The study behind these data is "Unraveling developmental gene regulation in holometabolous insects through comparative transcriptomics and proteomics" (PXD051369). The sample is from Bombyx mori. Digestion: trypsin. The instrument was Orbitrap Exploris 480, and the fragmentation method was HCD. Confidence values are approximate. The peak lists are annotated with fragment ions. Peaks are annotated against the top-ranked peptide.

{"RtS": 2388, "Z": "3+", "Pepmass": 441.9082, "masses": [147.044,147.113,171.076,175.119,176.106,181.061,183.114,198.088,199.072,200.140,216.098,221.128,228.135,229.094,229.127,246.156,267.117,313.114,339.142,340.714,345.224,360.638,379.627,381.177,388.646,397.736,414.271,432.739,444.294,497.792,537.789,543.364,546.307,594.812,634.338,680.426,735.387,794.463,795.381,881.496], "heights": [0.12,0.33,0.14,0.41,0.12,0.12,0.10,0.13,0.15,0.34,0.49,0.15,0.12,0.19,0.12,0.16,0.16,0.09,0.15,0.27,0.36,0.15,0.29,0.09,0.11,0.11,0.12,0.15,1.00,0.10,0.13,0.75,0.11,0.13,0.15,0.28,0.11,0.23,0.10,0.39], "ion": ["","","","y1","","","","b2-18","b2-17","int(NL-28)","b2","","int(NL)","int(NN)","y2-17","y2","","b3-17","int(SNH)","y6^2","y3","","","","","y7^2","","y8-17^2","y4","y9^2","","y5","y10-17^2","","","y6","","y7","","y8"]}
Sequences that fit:
1. TNNLSNHVVVAR (almost certain)
Mods: none; Formula: C55H94N20O18; Calculated monoisotopic mass: 1322.7055 Da; Mass error: -2.1 ppm; Protein: Large ribosomal subunit protein eL22 (RpL22, Q5UAR7); Residues: 73-84